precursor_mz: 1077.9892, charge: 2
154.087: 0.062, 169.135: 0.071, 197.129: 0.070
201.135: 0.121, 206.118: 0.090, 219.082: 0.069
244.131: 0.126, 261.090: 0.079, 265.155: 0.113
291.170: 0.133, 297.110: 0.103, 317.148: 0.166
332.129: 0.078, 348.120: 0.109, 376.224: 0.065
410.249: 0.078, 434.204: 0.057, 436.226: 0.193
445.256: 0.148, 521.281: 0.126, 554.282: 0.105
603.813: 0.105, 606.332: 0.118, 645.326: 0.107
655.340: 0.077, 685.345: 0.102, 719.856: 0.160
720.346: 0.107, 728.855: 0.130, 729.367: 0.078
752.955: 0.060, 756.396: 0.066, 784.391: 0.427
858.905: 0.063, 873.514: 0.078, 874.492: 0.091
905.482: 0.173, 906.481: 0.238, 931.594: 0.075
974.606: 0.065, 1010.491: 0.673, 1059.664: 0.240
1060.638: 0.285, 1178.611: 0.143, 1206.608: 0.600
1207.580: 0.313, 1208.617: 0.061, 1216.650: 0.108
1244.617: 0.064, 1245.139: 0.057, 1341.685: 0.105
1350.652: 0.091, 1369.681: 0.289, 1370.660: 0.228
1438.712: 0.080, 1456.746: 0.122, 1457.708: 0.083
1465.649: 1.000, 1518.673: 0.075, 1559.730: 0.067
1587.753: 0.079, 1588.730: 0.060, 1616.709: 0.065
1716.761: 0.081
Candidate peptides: {"RGPVSGTEPEPVYSMEAADY": "99%"}
Theoretical neutral mass: 2153.9575 Da
Precursor error: +2.9 ppm
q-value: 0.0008
Protein: Src substrate cortactin (CTTN, Q14247)
Protein's organism: Homo sapiens
Observed mass: 2153.964 Da
Stretches of unproven order: R1-V4, S5-T7, P9-E10, D19-Y20
Fragment assignments: int VSG at 244.131, y2 at 297.110, int MEA at 332.129, b4 at 410.249, b11++ at 554.282, b12++ at 603.813, b7 at 655.340, b13++ at 685.345, b14-H2O++ at 719.856, b14-NH3++ at 720.346, b14++ at 728.855, b8 at 784.391, b16++ at 858.905, b10 at 1010.491, a12 at 1178.611, b12 at 1206.608, a13 at 1341.685, b13 at 1369.681, b14-H2O at 1438.712, b15 at 1587.753, b16 at 1716.761

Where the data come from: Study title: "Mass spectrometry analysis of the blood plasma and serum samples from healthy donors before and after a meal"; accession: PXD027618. Species sampled: Homo sapiens. Sample conditions: material: blood serum; clinical group: healthy; extract: endogenous peptides (below 10 kDa ultrafiltrate, C18 desalted). Was there a digestion step? No, the peptides were measured without protease treatment. Mass spectrometer: Q Exactive HF.